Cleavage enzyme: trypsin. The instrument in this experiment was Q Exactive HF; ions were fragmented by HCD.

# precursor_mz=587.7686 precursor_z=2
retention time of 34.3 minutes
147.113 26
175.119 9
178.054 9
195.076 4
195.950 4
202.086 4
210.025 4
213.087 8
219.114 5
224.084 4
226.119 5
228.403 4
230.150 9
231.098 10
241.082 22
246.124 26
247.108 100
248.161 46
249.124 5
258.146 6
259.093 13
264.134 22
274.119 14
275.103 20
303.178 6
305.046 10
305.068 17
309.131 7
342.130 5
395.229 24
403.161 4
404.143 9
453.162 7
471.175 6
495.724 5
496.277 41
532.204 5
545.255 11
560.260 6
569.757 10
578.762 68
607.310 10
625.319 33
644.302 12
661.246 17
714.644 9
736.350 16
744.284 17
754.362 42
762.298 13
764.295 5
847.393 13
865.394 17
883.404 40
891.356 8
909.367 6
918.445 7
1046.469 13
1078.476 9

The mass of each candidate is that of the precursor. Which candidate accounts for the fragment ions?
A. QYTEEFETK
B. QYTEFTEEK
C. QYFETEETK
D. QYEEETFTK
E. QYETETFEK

Final answer: D, QYEEETFTK.

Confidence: 99%
Annotated peaks: y1 = 147.113 | internal ET-18 = 213.087 | y2-18 = 230.150 | internal ET = 231.098 | internal EE-18 = 241.082 | y2 = 248.161 | internal TF = 249.124 | internal EE = 259.093 | a2 = 264.134 | b2-18 = 274.119 | b2-17 = 275.103 | y3 = 395.229 | b3-18 = 403.161 | b3-17 = 404.143 | y4 = 496.277 | b4-18 = 532.204 | p-18^2+ = 578.762 | y5-18 = 607.310 | y5 = 625.319 | b5-18 = 661.246 | y6-18 = 736.350 | y6 = 754.362 | b6-18 = 762.298 | y7-18 = 865.394 | y7 = 883.404 | b7-18 = 909.367 | y8 = 1046.469